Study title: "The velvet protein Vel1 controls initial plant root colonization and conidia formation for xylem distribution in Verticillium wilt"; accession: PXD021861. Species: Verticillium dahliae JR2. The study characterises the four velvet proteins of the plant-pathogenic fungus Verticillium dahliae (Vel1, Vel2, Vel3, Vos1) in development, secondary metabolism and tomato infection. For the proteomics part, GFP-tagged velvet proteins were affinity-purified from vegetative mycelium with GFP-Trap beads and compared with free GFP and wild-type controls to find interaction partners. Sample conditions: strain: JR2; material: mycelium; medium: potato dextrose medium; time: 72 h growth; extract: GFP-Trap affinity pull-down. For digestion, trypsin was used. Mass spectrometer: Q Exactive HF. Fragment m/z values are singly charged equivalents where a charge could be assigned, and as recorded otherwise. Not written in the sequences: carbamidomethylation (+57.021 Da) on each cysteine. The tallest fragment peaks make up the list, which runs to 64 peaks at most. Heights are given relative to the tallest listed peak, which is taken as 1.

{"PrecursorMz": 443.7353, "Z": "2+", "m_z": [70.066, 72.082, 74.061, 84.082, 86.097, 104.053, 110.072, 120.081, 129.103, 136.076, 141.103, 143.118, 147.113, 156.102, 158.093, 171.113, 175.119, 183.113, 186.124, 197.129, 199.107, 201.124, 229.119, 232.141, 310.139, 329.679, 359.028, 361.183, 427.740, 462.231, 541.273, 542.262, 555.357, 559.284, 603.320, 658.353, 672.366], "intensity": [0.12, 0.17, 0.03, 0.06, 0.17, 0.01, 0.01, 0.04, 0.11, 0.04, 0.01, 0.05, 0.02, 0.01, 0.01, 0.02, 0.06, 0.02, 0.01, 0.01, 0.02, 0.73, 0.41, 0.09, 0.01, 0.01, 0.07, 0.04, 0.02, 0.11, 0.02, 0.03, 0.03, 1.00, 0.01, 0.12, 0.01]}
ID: DIVPTEGR
ID confidence: confident
Also possible: none in contention
Modified residues: none | Formula: C37H63N11O14 | Monoisotopic mass: 885.4556 Da | Precursor mass error: +0.5 ppm | Matched intensity: 85% | Order not shown by the fragments: D1-I2
Fragment ions: 175.12 -> y1, 232.14 -> y2, 361.18 -> y3, 462.23 -> y4, 559.28 -> y5, 658.35 -> y6, 329.68 -> y6 2+, 229.12 -> b2, 158.09 -> y1-NH3, 541.27 -> y5-H2O, 542.26 -> y5-NH3, 201.12 -> a2, 171.11 -> int PT-CO, 197.13 -> int VP, 199.11 -> int PT, 70.07 -> immonium P, 72.08 -> immonium V, 74.06 -> immonium T, 86.10 -> immonium L/I